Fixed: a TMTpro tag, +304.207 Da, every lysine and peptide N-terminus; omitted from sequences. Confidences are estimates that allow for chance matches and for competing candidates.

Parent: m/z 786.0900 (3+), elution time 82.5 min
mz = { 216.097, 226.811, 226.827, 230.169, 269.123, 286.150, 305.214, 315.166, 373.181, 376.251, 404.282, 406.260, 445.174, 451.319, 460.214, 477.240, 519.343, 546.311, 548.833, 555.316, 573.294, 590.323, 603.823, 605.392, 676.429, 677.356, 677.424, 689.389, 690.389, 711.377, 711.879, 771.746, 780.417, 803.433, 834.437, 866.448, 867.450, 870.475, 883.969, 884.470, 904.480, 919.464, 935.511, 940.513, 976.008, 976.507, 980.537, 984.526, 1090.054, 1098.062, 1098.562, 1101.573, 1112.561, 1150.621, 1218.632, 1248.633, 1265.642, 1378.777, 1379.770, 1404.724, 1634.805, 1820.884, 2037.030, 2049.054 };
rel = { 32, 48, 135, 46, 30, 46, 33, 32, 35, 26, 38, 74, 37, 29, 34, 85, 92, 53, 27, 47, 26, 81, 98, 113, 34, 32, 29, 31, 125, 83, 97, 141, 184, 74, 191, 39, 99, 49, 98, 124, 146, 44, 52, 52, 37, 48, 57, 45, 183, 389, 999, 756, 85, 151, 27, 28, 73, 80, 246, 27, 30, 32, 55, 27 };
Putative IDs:
1. TIWTERDFVTNVLSSQR, probability 0.99
Molecular formula: C98[13C]7H167N27[15N]2O32
Precursor error: -1.1 ppm
Protein: Iron-regulated protein frpA (frpA, Q6MNW7)
Location: 329-345
Neutral mass: 2355.248 Da
Order taken from the database: W3-E5, S14-R17
Peak assignments: 286.150 is y2-NH3, 305.214 is whole tag, 315.166 is int. VTN, 373.181 is y3-NH3, 406.260 is b1, 460.214 is y4-NH3, 477.240 is y4, 519.343 is b2, 546.311 is b6^2, 573.294 is y5-NH3, 590.323 is y5, 603.823 is b7^2, 677.356 is b8^2, 677.424 is a3, 689.389 is y6, 711.377 is y12^2, 711.879 is y12^2 iso1, 780.417 is prec-NH3^3, 803.433 is y7, 834.437 is b11^2, 883.969 is b12^2, 884.470 is b12^2 iso1, 904.480 is y8, 919.464 is y15^2, 935.511 is b5, 940.513 is b13^2, 976.008 is y16^2, 976.507 is y16^2 iso1, 1150.621 is y10, 1265.642 is y11, 1404.724 is y12-NH3, 1634.805 is y14-NH3, 1820.884 is y15-NH3

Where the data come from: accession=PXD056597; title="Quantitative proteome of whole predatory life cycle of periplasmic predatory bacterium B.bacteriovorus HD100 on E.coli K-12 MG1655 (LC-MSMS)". Sample from Bdellovibrio bacteriovorus HD100. The sample: strain: HD100 and K-12 MG1655; material: cell pellet; genotype: wild type; medium: Ca/HEPES buffer. Protease used: trypsin. Instrument: Orbitrap Fusion Lumos.